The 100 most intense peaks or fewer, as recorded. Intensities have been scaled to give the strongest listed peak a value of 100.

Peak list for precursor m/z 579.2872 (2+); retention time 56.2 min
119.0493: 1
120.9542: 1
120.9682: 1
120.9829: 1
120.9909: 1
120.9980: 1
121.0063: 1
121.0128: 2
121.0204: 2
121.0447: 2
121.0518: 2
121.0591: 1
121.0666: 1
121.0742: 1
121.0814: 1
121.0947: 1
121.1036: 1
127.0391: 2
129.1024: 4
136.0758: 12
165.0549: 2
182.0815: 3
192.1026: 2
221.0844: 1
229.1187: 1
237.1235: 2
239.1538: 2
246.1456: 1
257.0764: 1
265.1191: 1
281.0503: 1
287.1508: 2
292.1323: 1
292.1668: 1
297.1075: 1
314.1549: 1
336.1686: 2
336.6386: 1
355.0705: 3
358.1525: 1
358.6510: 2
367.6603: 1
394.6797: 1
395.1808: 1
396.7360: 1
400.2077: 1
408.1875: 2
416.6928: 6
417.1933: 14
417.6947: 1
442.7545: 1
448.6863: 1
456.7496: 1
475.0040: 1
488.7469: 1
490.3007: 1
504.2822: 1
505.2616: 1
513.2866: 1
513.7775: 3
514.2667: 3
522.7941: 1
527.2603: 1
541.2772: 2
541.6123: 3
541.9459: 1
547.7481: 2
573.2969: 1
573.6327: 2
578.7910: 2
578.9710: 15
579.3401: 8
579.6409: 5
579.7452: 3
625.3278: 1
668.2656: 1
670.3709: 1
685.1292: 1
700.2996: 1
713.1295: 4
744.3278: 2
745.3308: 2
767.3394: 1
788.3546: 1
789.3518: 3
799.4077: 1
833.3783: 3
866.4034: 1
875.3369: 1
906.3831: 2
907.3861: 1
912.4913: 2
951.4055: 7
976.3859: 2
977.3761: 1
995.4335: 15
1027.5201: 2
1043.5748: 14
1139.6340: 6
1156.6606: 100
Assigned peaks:
| m/z | ion |
|---|---|
| 136.0758 | immonium Y |
| 182.0815 | y1 |
| 292.1668 | b2 |
| 297.1075 | y2 |
| 488.7469 | b8^2+ |
| 490.3007 | b4 |
| 668.2656 | y5 |
| 767.3394 | y6 |
| 866.4034 | y7 |
Possible sequences:
1. YKVVHSFDY	good
Formula: C56H76N12O15
Calculated monoisotopic mass: 1156.5553 Da
Precursor error: +3.9 ppm
Share of listed intensity explained: 7%
Bond coverage: 5 of 8
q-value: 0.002
Protein: U3 small nucleolar RNA-associated protein 15 homolog (UTP15, Q8TED0)
Neutral mass: 1156.560 Da

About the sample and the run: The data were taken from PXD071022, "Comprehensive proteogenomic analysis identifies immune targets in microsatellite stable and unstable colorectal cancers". Sample origin: Homo sapiens. The sample: material: primary tumor tissue (colon); clinical group: colorectal adenocarcinoma; extract: HLA class I peptides (W6/32 immunoprecipitation). Undigested sample; no protease applied. Which instrument? Orbitrap Ascend.